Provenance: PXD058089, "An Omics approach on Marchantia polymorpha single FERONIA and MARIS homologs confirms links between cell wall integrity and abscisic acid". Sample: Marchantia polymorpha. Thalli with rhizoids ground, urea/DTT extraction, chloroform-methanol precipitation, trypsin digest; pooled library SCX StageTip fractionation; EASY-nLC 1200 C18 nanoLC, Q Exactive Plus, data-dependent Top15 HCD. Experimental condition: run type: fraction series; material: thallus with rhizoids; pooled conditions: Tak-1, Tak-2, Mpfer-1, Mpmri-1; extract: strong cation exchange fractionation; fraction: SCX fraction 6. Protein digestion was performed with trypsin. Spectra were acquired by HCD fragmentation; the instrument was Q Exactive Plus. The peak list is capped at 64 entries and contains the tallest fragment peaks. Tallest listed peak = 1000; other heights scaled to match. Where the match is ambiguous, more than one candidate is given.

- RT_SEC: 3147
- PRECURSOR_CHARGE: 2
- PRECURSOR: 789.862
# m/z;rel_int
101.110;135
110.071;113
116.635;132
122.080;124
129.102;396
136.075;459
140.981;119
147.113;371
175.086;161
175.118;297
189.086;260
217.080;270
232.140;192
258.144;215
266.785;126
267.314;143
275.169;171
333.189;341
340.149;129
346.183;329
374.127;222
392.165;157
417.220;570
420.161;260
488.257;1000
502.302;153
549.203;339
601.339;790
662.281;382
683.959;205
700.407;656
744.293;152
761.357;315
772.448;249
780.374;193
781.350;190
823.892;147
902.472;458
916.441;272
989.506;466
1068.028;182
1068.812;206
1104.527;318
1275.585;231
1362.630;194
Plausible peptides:
#1 SESGNDSW(+15.99)VIAANGR [90%]
Matched intensity: 50%
Cleavages seen: 12 of 14
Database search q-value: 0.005
Observed mass: 1577.709 Da
Labelled peaks:
ion	m/z
y5	488.257
y6	601.339
y7	700.407
y4	417.220
y9	989.506
y8	902.472
y3	346.183
y10	1104.527
y1	175.118
b2	217.080
a2	189.086
y12	1275.585
internal SGND	374.127
y13	1362.630
y2	232.140
prec-NH3²⁺	781.350